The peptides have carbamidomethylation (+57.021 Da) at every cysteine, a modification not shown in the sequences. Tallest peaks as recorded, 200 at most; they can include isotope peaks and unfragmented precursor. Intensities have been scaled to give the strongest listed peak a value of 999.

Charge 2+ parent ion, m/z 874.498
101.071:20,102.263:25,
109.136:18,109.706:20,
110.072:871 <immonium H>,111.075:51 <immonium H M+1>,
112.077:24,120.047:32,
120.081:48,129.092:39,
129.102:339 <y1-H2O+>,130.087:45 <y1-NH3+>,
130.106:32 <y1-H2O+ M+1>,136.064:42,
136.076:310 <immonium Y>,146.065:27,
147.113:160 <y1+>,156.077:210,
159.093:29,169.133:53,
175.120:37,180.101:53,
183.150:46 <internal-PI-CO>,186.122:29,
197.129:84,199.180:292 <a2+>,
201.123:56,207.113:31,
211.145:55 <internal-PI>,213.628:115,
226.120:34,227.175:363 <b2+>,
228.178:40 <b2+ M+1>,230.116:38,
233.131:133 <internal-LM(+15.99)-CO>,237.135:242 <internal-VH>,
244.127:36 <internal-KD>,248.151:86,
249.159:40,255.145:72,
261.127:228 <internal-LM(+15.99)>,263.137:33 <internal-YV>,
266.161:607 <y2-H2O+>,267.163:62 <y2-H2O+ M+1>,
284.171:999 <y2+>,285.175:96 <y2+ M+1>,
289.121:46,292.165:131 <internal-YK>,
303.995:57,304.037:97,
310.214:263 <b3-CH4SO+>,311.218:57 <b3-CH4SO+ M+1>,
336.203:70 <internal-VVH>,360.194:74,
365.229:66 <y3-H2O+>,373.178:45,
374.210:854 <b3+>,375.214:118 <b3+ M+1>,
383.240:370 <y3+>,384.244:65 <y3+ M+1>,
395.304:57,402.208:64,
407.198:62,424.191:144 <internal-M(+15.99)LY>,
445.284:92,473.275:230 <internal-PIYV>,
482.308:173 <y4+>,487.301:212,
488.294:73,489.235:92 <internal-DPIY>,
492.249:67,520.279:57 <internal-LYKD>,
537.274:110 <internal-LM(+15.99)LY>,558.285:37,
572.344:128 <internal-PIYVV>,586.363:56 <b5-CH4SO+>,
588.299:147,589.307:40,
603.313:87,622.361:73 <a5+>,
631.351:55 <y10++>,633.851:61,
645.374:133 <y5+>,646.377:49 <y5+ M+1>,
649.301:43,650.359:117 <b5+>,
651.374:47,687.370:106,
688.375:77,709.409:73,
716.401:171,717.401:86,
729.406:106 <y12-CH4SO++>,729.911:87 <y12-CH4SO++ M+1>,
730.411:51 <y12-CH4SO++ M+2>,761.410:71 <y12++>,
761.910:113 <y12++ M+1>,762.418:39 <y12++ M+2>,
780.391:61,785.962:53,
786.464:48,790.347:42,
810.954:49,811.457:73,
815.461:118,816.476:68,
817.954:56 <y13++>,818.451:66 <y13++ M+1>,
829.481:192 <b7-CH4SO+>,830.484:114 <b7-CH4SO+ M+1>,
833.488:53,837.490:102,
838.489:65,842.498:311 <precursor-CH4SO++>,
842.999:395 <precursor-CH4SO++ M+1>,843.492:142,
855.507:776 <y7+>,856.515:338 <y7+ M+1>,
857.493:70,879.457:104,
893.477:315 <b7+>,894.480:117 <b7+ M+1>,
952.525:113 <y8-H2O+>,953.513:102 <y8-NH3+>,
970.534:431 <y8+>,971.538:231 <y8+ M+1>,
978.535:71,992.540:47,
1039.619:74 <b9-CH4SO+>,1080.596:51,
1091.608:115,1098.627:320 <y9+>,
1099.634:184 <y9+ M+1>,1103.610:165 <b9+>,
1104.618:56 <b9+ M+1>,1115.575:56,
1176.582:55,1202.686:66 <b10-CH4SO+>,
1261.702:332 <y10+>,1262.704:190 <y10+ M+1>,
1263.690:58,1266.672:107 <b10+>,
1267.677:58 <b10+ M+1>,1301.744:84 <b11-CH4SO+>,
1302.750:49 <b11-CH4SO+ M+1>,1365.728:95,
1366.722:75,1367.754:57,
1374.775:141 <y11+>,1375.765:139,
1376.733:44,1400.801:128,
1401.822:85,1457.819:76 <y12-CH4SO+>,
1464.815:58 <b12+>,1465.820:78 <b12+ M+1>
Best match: ILM(+15.99)LYKDPIYVVHK 0.99
PTMs: oxidation on M3; Chemical formula: C84H134N18O20S; Theoretical neutral mass: 1746.9743 Da; Share of listed intensity explained: 73%; Bond coverage: 12 of 13; Precursor neutral mass: 1746.981 Da

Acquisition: The sample material stems from Helicobacter cinaedi CCUG 18818 = ATCC BAA-847. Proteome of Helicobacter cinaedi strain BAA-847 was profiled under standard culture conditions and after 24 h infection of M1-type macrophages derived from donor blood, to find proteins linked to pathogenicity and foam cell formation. Experimental condition: strain: ATCC BAA-847. The protein sample was treated with trypsin for digestion. Data acquired on Q Exactive HF.